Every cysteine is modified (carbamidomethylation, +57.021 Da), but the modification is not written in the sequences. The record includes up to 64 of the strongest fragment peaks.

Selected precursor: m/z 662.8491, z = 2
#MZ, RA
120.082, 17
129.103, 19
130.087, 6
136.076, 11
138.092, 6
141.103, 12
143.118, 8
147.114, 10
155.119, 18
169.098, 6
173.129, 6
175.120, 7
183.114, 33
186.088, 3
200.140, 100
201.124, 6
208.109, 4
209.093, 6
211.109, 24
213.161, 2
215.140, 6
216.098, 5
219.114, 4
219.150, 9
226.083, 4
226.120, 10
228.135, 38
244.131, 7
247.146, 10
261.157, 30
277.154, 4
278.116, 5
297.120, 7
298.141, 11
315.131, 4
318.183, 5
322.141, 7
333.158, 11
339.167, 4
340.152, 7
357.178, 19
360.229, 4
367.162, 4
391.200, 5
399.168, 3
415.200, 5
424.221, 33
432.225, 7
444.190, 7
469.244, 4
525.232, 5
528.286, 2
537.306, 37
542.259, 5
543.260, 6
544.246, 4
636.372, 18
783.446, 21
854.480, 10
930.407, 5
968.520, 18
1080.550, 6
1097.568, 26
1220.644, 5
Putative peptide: NLENAFVLYNK (very high)
Modifications: none | Monoisotopic mass: 1323.6823 Da | Precursor mass error: +1.0 ppm | Explained intensity: 73% | Backbone bonds with an ion: 9 of 10 | Protein's organism: Homo sapiens | Order taken from the database: N1-L2
Ions assigned:
120.082 → Imm-F
129.103 → y1-18
130.087 → y1-17
136.076 → Imm-Y
147.114 → y1
186.088 → internal NA
200.140 → a2
211.109 → b2-17
213.161 → internal VL
219.114 → internal AF
219.150 → internal FV-28
228.135 → b2
244.131 → y2-17
247.146 → internal FV
261.157 → y2
277.154 → internal LY
278.116 → internal YN
297.120 → internal ENA-18
315.131 → internal ENA
318.183 → internal AFV
333.158 → internal NAF
339.167 → b3-18
340.152 → b3-17
357.178 → b3
360.229 → internal FVL
391.200 → internal LYN
424.221 → y3
432.225 → internal NAFV
525.232 → b5-17
537.306 → y4
542.259 → b5
636.372 → y5
783.446 → y6
854.480 → y7
968.520 → y8
1080.550 → y9-17
1097.568 → y9

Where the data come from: This one is from Homo sapiens. MS2 fragmentation method: HCD.